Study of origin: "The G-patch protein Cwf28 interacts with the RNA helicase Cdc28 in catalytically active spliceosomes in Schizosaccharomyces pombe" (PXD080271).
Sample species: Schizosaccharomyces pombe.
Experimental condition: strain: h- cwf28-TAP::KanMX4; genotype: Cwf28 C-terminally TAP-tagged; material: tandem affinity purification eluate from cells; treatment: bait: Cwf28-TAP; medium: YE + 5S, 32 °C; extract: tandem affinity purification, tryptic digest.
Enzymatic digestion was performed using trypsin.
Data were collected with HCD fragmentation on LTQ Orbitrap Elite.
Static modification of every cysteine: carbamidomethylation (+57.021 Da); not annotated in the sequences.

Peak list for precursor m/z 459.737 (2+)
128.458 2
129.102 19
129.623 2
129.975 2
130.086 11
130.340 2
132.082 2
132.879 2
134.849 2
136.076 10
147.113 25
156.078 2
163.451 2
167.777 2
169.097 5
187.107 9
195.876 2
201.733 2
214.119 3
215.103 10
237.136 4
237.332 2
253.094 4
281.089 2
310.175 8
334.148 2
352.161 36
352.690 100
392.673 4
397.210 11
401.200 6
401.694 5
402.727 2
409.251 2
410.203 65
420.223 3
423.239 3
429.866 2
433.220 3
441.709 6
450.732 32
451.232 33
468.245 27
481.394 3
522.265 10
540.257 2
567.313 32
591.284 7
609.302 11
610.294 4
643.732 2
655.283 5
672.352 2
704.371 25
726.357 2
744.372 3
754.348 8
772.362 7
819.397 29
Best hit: VDHVASYK, confident, 99%
Mods: none
Molecular formula: C41H63N11O13
Calculated mass: 917.4607 Da
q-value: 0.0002
Organism: Schizosaccharomyces pombe
Stretches of unproven order: none
Assigned peaks: 147.11 = y1 +K, 310.18 = y2 +Y, 397.21 = y3 +S, 468.25 = y4 +A, 567.31 = y5 +V, 704.37 = y6 +H, 352.69 = y6²⁺, 819.40 = y7 +D, 410.20 = y7²⁺, 215.10 = b2 +VD, 352.16 = b3 +H, 451.23 = b4 +V, 522.27 = b5 +A, 609.30 = b6 +S, 772.36 = b7 +Y, 129.10 = y1-H2O, 130.09 = y1-NH3, 401.20 = y7-H2O²⁺, 401.69 = y7-NH3²⁺, 334.15 = b3-H2O, 433.22 = b4-H2O, 591.28 = b6-H2O, 754.35 = b7-H2O, 187.11 = a2, 744.37 = a7, 450.73 = precursor-H2O²⁺, 237.14 = int HV, 253.09 = int DH, 136.08 = Imm-Y